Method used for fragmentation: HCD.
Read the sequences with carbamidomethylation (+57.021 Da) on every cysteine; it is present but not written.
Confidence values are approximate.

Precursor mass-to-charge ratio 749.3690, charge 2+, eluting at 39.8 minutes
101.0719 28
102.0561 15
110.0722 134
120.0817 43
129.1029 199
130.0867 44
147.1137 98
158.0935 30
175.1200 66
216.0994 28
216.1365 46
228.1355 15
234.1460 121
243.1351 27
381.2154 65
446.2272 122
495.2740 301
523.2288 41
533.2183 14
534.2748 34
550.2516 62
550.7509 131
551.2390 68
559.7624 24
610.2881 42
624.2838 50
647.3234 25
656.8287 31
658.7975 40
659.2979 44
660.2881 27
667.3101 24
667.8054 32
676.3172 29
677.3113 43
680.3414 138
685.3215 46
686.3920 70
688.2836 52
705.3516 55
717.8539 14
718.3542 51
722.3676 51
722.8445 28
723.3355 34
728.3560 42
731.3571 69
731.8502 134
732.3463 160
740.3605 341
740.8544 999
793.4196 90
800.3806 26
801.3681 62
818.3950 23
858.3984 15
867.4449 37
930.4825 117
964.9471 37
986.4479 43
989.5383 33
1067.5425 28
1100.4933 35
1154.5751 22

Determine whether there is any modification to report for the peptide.
No.

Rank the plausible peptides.
QGGTSHHLGQNFSK
Probability correct: 99%
Close rivals: nothing close

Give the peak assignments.
a1 at 101.0719; Imm-H at 110.0722; Imm-F at 120.0817; y1-H2O at 129.1029; y1-NH3 at 130.0867; y1 at 147.1137; a2 at 158.0935; internal GGT at 216.0994; y2-H2O at 216.1365; y2 at 234.1460; y3 at 381.2154; y9²⁺ at 534.2748; b11-NH3²⁺ at 550.7509; b12-NH3²⁺ at 624.2838; y12²⁺ at 656.8287; b13-H2O²⁺ at 667.3101; b13-NH3²⁺ at 667.8054; b13²⁺ at 676.3172; y6 at 680.3414; b7-NH3 at 688.2836; p-H2O²⁺ at 740.3605; p-NH3²⁺ at 740.8544; y7 at 793.4196; b8-H2O at 800.3806; b8-NH3 at 801.3681; b8 at 818.3950; y8 at 930.4825; b10-NH3 at 986.4479; y9 at 1067.5425; b11-NH3 at 1100.4933; y10 at 1154.5751